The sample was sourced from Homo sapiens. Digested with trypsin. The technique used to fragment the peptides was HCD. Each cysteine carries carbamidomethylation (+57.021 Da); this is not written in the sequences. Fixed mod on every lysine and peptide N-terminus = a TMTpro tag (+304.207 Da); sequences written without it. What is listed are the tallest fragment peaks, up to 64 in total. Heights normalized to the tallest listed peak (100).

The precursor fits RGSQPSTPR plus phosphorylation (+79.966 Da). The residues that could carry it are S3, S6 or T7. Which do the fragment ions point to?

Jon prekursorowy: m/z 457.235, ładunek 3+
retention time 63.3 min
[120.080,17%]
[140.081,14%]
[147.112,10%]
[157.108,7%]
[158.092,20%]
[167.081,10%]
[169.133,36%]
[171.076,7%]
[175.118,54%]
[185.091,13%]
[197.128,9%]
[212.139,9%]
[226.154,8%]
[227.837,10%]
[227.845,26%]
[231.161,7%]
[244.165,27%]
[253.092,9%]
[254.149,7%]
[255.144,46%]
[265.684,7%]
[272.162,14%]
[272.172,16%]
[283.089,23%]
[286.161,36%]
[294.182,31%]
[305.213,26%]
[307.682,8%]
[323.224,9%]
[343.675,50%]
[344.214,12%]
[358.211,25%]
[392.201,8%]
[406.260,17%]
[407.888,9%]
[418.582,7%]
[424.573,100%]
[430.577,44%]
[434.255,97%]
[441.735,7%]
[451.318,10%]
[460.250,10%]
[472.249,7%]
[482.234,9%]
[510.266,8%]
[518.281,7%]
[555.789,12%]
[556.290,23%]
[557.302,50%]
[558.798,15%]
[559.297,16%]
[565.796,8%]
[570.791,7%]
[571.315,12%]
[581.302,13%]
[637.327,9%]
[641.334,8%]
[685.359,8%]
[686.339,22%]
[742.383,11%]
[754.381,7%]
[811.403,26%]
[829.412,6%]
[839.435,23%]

Placement on S3 fits y4 at 460.250, y5 at 557.302 and y6 at 685.359; placement on S6 does not. What is seen for y4 at 460.250, y5 at 557.302 and y6 at 685.359 fits S3 and does not fit T7. Site: S3. Peptide: RGS(+79.97)QPSTPR.

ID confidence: 99%
Peak annotations: 157.108: y1-H2O; 158.092: y1-NH3; 175.118: y1; 231.161: b1^2+; 255.144: y2-NH3; 272.172: y2; 294.182: b3-H3PO4^2+; 305.213: cleaved tag; 358.211: b4-H3PO4^2+; 424.573: precursor-H3PO4^3+; 460.250: y4; 557.302: y5; 685.359: y6; 754.381: y7-H3PO4; 811.403: y8-H3PO4